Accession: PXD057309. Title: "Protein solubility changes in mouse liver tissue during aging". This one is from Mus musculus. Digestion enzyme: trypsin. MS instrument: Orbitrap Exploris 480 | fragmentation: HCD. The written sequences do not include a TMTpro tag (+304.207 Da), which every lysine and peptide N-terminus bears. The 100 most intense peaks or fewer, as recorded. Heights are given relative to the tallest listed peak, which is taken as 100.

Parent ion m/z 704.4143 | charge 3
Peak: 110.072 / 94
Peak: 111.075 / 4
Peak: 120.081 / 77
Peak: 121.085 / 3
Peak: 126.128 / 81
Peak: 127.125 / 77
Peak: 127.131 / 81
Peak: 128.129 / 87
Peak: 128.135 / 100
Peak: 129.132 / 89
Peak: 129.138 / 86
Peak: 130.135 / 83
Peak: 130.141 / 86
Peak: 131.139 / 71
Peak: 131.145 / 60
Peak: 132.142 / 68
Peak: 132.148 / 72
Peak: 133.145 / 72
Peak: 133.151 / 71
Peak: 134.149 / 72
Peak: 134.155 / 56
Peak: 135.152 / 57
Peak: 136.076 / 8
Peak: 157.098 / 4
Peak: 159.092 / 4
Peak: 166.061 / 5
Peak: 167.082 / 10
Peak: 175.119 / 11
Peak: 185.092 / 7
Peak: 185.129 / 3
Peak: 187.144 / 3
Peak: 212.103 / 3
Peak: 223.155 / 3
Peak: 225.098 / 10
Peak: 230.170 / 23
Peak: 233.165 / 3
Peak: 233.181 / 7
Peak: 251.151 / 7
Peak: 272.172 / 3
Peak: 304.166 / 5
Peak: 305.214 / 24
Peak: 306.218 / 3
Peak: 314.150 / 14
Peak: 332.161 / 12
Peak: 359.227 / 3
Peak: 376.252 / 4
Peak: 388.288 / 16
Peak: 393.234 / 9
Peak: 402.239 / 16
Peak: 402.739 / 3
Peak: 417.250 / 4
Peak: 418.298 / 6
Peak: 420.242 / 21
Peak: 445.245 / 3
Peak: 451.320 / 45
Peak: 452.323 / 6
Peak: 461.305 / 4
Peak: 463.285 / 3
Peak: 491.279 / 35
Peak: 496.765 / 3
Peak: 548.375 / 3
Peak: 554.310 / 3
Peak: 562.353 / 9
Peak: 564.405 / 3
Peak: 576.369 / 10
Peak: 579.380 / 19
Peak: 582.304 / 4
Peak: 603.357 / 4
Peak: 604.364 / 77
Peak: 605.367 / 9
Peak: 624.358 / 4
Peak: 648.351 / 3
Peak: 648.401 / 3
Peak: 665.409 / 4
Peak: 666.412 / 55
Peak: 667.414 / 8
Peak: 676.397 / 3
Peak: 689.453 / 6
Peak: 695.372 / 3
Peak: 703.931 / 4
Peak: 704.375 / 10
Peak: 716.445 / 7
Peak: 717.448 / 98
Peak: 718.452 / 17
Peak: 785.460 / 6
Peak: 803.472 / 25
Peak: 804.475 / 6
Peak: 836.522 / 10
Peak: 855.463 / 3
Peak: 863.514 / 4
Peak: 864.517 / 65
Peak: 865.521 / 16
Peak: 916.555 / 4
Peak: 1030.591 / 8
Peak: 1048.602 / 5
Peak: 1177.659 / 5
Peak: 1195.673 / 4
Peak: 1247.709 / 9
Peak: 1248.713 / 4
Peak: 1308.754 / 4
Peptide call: DAILFPSFIHSQK (possible, 60%); else DALLFPSFIHSQK (unlikely, 35%)
The sequence fits with Ile and with Leu.
Peak annotations (best match):
110.072: Imm-H
111.075: Imm-H+i
120.081: Imm-F
121.085: Imm-F+i
126.128: reporter ion
127.125: reporter ion
127.131: reporter ion
128.129: reporter ion
128.135: reporter ion
129.132: reporter ion
129.138: reporter ion
130.135: reporter ion
130.141: reporter ion
131.139: reporter ion
131.145: reporter ion
132.142: reporter ion
132.148: reporter ion
133.145: reporter ion
133.151: reporter ion
134.149: reporter ion
134.155: reporter ion
135.152: reporter ion
157.098: internal-PS-28
167.082: internal-PS-18
185.092: internal-PS
185.129: internal-AI
223.155: internal-IH-28
225.098: internal-HS
251.151: internal-IH
305.214: cleaved tag
306.218: cleaved tag+i
314.150: internal-FPS-18
332.161: internal-FPS
393.234: y4-18^2
402.239: y4^2
402.739: y4^2+i
420.242: b1
445.245: internal-LFPS
451.320: y1
452.323: y1+i
463.285: a2
491.279: b2
562.353: y2-17
576.369: a3
579.380: y2
582.304: internal-PSFIH
604.364: b3
605.367: b3+i
624.358: y8^2
648.401: y3-18
666.412: y3
667.414: y3+i
689.453: a4
717.448: b4
718.452: b4+i
785.460: y4-18
803.472: y4
804.475: y4+i
836.522: a5
864.517: b5
865.521: b5+i
916.555: y5
1030.591: b7-18
1048.602: b7
1177.659: b8-18
1195.673: b8
1247.709: y8
1248.713: y8+i
1308.754: b9